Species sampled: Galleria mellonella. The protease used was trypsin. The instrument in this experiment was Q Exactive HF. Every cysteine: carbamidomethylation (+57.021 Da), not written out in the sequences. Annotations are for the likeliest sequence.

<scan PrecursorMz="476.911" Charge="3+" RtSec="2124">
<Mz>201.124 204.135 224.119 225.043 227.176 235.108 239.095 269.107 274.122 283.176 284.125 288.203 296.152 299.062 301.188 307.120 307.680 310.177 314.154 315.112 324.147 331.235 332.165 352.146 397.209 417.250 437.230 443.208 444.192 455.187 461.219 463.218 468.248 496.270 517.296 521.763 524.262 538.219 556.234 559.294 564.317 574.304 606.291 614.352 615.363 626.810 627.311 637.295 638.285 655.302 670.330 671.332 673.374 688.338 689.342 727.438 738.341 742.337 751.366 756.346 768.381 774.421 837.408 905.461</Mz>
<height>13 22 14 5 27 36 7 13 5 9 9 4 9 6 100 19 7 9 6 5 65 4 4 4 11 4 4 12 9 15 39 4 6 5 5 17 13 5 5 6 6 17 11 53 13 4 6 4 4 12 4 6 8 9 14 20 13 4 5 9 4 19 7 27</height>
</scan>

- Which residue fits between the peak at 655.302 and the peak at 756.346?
  Gap 101.044: threonine (T), residue mass 101.048.

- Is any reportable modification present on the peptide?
  Modifications to report: none.

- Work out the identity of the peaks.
  y2 +GK: 204.135
y3 +P: 301.188
y4 +C: 461.219
y5 +I: 574.304
y6 +V: 673.374
y7 +T: 774.421
y8 +M: 905.461
y9++ +H: 521.763
b2 +SI: 201.124
b4 +WH: 524.262
b5 +M: 655.302
b6 +T: 756.346
y3-H2O: 283.176
y4-H2O: 443.208
y4-NH3: 444.192
y10-NH3++: 606.291
b5-H2O: 637.295
b6-H2O: 738.341
b7-H2O: 837.408
a4: 496.270
a5: 627.311
internal HM: 269.107
internal IC: 274.122
internal WH-CO: 296.152
internal MTV-H2O: 314.154
internal CPG: 315.112
internal WH: 324.147
internal MTV: 332.165
internal IWH: 437.230
internal WHM: 455.187
internal WHMT: 556.234

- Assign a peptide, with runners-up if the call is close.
  SIWHMTVICPGK
Confidence in the match: confident, 99%
Close rivals: none in contention

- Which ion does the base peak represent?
  Identity of m/z 301.188: y3 - the last 3 residues (PGK), charge 1+.